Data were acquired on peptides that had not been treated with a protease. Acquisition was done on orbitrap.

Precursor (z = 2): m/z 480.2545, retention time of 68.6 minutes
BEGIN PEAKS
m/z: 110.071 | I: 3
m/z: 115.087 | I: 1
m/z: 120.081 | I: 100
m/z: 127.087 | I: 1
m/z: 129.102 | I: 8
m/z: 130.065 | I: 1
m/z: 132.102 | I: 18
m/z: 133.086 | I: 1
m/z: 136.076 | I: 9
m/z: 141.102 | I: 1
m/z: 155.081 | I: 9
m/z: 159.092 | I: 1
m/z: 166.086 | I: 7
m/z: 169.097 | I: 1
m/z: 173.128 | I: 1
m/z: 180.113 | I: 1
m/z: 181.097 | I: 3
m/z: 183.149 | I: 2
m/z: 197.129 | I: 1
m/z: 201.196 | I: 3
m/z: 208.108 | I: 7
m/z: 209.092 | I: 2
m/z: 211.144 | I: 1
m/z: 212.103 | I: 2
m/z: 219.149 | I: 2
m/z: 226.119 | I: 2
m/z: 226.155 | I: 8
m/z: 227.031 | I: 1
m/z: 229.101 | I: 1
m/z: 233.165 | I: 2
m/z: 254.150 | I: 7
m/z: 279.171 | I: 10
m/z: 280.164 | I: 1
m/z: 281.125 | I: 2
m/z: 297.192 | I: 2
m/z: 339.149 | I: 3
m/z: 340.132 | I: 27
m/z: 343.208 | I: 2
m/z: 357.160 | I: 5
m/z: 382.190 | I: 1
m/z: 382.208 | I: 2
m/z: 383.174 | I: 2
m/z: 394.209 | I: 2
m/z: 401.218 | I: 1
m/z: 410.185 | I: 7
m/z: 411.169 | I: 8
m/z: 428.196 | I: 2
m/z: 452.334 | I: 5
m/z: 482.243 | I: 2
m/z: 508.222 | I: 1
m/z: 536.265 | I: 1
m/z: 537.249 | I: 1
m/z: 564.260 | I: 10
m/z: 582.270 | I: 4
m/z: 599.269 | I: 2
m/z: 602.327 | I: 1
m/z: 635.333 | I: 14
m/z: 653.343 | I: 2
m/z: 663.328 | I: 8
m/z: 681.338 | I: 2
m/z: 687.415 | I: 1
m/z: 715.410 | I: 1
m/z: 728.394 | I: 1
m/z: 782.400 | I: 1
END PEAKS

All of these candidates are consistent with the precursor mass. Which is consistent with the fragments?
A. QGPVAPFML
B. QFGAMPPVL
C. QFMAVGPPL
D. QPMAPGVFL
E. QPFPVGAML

Option D, QPMAPGVFL. Per candidate, the matched b and y ions number 2 for A, 1 for B, 1 for C, 7 for D and 2 for E.

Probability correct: 99%
Fragment matches: 120.081 = imm. F, 127.087 = internal-PG-CO, 132.102 = y1, 141.102 = internal-AP-CO, 155.081 = internal-PG, 169.097 = internal-AP, 208.108 = b2-H2O, 209.092 = b2-NH3, 226.119 = b2, 229.101 = internal-PM, 254.150 = internal-PGV, 279.171 = y2, 339.149 = b3-H2O, 340.132 = b3-NH3, 357.160 = b3, 401.218 = internal-PGVF, 410.185 = b4-H2O, 411.169 = b4-NH3, 428.196 = b4, 508.222 = b5-NH3, 564.260 = b6-H2O, 582.270 = b6, 653.343 = a7, 663.328 = b7-H2O, 681.338 = b7